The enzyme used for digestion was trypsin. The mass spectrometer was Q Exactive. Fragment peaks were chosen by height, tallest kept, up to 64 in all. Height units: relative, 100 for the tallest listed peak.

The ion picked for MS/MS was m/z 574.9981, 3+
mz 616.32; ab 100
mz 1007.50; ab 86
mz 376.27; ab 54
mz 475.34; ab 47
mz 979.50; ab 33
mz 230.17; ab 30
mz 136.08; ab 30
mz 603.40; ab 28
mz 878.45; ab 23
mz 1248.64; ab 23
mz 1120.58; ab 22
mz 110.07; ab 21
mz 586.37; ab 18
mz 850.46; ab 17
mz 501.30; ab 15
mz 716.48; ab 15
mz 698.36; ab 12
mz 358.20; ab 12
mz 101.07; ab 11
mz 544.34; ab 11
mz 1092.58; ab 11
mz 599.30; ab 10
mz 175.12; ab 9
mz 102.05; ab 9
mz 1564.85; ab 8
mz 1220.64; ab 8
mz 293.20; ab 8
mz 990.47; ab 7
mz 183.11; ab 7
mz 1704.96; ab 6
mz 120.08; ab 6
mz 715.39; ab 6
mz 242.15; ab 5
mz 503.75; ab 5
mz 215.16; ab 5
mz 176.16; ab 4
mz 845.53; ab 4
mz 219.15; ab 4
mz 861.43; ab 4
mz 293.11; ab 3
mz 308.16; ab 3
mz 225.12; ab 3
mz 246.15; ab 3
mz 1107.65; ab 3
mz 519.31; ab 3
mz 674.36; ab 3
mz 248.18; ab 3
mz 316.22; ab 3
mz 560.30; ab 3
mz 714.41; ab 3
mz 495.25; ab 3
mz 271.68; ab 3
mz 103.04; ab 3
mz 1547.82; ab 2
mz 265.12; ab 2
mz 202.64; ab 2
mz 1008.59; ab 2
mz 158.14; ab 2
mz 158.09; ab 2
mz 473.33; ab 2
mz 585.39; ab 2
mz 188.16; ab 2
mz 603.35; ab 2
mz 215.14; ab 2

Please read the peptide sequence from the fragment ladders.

The uncharged mass of the precursor at m/z 574.9981 (3+) is 1721.972 Da.

The y ladder begins at 19.018 (water plus a proton) and is read from the C-terminus:
y1 376.27: +357.25 = K(+229.16)
y2 475.34: +99.07 = V
y3 603.40: +128.06 = Q
y4 716.48: +113.08 = L/I
y5 845.53: +129.05 = E
y6 1008.59: +163.06 = Y
y7 1107.65: +99.06 = V
Delta (MH+ - last y): 615.33 = a gap, not read here

Start at 1.007 (a proton) and follow the b series from the N-terminus:
b2 501.30: +500.29 = possibly D + R, after taking off the terminal +229.16
b3 616.32: +115.02 = D
b4 715.39: +99.07 = V
b5 878.45: +163.06 = Y
b6 1007.50: +129.05 = E
b7 1120.58: +113.08 = L/I
b8 1248.64: +128.06 = Q
Remainder from the last b ion to MH+ minus water: 456.33 = possibly K(+229.16) + V

So far the sequence reads [500.29 Da]DVYELQVK[TMT6plex], with masses in place of the unread parts. L = Leu or Ile.

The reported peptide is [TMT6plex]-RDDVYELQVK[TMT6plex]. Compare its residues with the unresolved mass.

500.29 = [TMT6plex]-RD (calculated 500.291)
Calculated mass 1721.972 Da; observed 1721.972 Da.

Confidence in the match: almost certain
Annotated peaks:
ion	m/z
y1 +K[TMT6plex]	376.27
y2 +V	475.34
y3 +Q	603.40
y4 +L	716.48
y5 +E	845.53
y6 +Y	1008.59
y7 +V	1107.65
b2 +[TMT6plex]-RD	501.30
b3 +D	616.32
b4 +V	715.39
b4++	358.20
b5 +Y	878.45
b6 +E	1007.50
b7 +L	1120.58
b8 +Q	1248.64
b9++ +V	674.36
y3-H2O	585.39
y3-NH3	586.37
b2-H2O++	242.15
b3-NH3	599.30
b4-NH3	698.36
b5-NH3	861.43
b6-NH3	990.47
b6-H2O++	495.25
a5	850.46
a6	979.50
a7	1092.58
a8	1220.64
YE-CO internal	265.12
YE internal	293.11
immonium Q	101.07
immonium E	102.05
immonium Y	136.08
intact tag	230.17